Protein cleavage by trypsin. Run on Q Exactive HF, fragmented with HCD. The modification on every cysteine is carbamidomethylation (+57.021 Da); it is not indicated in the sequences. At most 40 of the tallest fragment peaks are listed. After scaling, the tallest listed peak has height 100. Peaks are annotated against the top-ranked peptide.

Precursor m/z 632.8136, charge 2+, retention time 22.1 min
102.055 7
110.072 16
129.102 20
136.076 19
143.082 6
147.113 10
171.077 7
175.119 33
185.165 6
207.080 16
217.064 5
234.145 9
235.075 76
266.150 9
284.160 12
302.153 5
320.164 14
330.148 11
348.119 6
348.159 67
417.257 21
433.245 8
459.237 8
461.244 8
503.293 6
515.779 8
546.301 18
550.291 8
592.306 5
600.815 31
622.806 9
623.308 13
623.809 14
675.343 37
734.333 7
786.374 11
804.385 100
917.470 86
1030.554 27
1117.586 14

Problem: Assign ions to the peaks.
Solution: imm. E 102.055, b2-CH4SO 171.077, y1 175.119, a2 207.080, b2-H2O 217.064, b2 235.075, b3-CH4SO 284.160, a3 320.164, b3-H2O 330.148, b3 348.159, y4 417.257, a4 433.245, y8 2+ 459.237, b4 461.244, y9 2+ 515.779, y5 546.301, y10-H2O 2+ 550.291, precursor-CH4SO 2+ 600.815, precursor-H2O 2+ 623.809, y6 675.343, y7-H2O 786.374, y7 804.385, y8 917.470, y9 1030.554, y10 1117.586

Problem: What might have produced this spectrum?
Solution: M(ox)SLIEEEGGKR [99%]

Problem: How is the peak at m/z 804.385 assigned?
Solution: Assignment for m/z 804.385: y7, i.e. the last 7 residues (EEEGGKR), charge 1+.

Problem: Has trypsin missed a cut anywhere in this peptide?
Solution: The chain stayed uncut after K10, which makes 1.

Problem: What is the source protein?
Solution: Glycogen phosphorylase, liver form (Pygl, Q9ET01), residues 429 to 439.